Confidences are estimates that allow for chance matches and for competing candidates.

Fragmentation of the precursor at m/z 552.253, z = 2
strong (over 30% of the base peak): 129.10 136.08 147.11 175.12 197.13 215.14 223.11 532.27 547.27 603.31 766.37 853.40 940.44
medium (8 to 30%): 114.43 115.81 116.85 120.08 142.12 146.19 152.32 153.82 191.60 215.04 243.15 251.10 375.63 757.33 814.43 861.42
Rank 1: YSSYAEIDR, 99%
Modified residues: none; Chemical formula: C48H70N12O18; Calculated mass: 1102.4931 Da; Share of listed intensity explained: 52%; Cleavages seen: 6 of 8; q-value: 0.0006; Source protein: Uncharacterized protein (Fjoh_1008, A5FL75); Location: 6-14; Species: Flavobacterium johnsoniae; Measured neutral mass: 1102.491 Da; Order not shown by the fragments: E6-D8
Peaks accounted for:
136.08: Y immonium
175.12: y1+
223.11: a2+
251.10: b2+
532.27: y4+
603.31: y5+
766.37: y6+
853.40: y7+
940.44: y8+

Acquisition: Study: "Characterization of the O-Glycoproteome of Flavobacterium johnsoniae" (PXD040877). The analysed material came from Flavobacterium johnsoniae UW101. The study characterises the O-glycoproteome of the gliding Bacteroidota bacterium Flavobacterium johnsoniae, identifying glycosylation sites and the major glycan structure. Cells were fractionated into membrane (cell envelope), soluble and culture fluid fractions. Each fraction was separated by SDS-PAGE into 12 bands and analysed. Conditions of this sample: strain: UW101; extract: SDS-PAGE gel bands, trypsin digest. For digestion, trypsin was used. The instrument in this experiment was Orbitrap Fusion Lumos.